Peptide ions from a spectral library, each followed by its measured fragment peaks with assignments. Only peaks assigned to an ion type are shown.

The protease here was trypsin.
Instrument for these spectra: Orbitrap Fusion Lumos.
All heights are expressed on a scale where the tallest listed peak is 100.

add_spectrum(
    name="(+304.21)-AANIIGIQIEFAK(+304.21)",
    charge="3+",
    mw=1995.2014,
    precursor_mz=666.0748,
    data=[(143.118, 6, "internal IG-CO"), (171.112, 6, "internal IG"), (214.155, 4, "internal IQ-CO"), (225.123, 3, "internal IE-H2O"), (242.150, 8, "internal IQ"), (243.134, 4, "internal IE"), (284.197, 2, "internal IIG"), (299.171, 11, "internal ANI"), (305.214, 4, "whole tag"), (353.181, 5, "internal QIE-H2O"), (371.192, 5, "internal QIE"), (376.252, 7, "b1"), (412.254, 4, "internal ANII"), (447.289, 7, "b2"), (451.320, 54, "y1"), (511.304, 3, "y6-H2O^2"), (522.357, 50, "y2"), (561.331, 67, "b3"), (646.421, 13, "a4"), (669.425, 54, "y3"), (674.415, 96, "b4"), (759.505, 2, "a5"), (780.458, 8, "y4-H2O"), (787.499, 38, "b5"), (798.467, 41, "y4"), (827.495, 2, "b6-NH3"), (844.520, 100, "b6"), (911.551, 18, "y5"), (929.608, 4, "a7"), (957.604, 22, "b7"), (1021.595, 1, "y6-H2O"), (1022.582, 4, "y6-NH3"), (1039.609, 6, "y6"), (1057.670, 1, "a8"), (1085.663, 9, "b8"), (1209.713, 2, "y8")]
)
Confidence: 0.99

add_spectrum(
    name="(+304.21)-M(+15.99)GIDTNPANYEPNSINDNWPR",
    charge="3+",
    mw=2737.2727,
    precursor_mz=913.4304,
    data=[(136.076, 4, "imm Y"), (169.097, 6, "internal PA"), (175.119, 4, "y1"), (212.103, 6, "internal NP"), (250.119, 6, "internal NY-CO"), (255.145, 6, "y2-NH3"), (272.172, 17, "y2"), (278.113, 6, "internal NY"), (283.140, 27, "internal NPA"), (299.134, 5, "internal PNS"), (407.157, 6, "internal NYE"), (446.203, 7, "internal PANY"), (452.250, 8, "b1"), (458.251, 6, "y3"), (509.274, 6, "b2"), (558.360, 4, "b3-CH4SO"), (572.293, 31, "y4"), (575.246, 6, "internal PANYE"), (594.362, 5, "a3"), (606.792, 11, "y10^2"), (622.356, 22, "b3"), (673.385, 11, "b4-CH4SO"), (687.320, 5, "y5"), (737.383, 18, "b4"), (774.433, 5, "b5-CH4SO"), (784.338, 3, "y6-NH3"), (801.363, 22, "y6"), (820.415, 4, "b5-H2O"), (838.431, 13, "b5"), (888.474, 23, "b6-CH4SO"), (934.460, 6, "b6-H2O"), (952.473, 80, "b6"), (1001.479, 13, "y8"), (1115.521, 9, "y9"), (1120.561, 7, "b8"), (1195.549, 10, "y10-NH3"), (1212.575, 100, "y10"), (1234.613, 5, "b9"), (1323.608, 3, "y11-H2O"), (1324.609, 4, "y11-H2O isotope"), (1341.616, 14, "y11"), (1504.677, 7, "y12"), (1601.705, 3, "y13-NH3"), (1618.724, 8, "y13")]
)
Confidence: 0.99

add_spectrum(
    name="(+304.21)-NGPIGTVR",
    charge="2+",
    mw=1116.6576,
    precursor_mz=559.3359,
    data=[(175.119, 100, "y1"), (257.160, 24, "y2-NH3"), (268.165, 11, "internal GPI"), (305.215, 27, "whole tag"), (391.263, 12, "a1"), (415.229, 22, "y4-NH3"), (419.258, 39, "b1"), (432.256, 19, "y4"), (476.279, 60, "b2"), (550.331, 32, "p-H2O^2"), (550.822, 33, "p-NH3^2"), (642.389, 21, "y6"), (658.421, 35, "a4"), (682.388, 34, "y7-NH3"), (686.414, 52, "b4"), (699.412, 56, "y7"), (743.439, 39, "b5"), (816.487, 11, "a6"), (826.475, 32, "b6-H2O"), (844.487, 50, "b6")]
)
Confidence: 0.99

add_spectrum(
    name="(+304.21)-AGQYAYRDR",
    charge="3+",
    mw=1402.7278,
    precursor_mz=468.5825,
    data=[(136.076, 64, "imm Y"), (175.119, 100, "y1"), (215.115, 10, "y3-NH3^2"), (273.119, 7, "y2-NH3"), (290.146, 17, "y2"), (305.157, 7, "y4^2"), (305.215, 16, "whole tag"), (349.150, 6, "internal GQY"), (376.252, 46, "b1"), (429.221, 17, "y3-NH3"), (433.273, 43, "b2"), (486.237, 12, "y7^2"), (514.749, 26, "y8^2"), (533.337, 17, "a3"), (561.331, 74, "b3"), (592.283, 60, "y4-NH3"), (663.319, 75, "y5-NH3"), (707.368, 10, "b4-NH3"), (724.400, 19, "b4"), (826.385, 57, "y6-NH3"), (843.411, 11, "y6"), (1011.463, 69, "y8-NH3")]
)
Confidence: 0.99

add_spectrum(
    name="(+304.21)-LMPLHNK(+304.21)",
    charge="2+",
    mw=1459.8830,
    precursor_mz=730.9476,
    data=[(305.214, 44, "whole tag"), (348.206, 5, "internal PLH"), (390.305, 23, "a1"), (418.299, 100, "b1"), (451.320, 47, "y1"), (521.344, 10, "a2"), (522.303, 8, "y6^2"), (548.336, 7, "y2-NH3"), (549.339, 72, "b2"), (565.363, 54, "y2"), (702.422, 52, "y3"), (759.475, 24, "b4"), (868.541, 10, "a5"), (896.533, 19, "b5"), (912.557, 90, "y5"), (1043.597, 29, "y6")]
)
Confidence: 0.95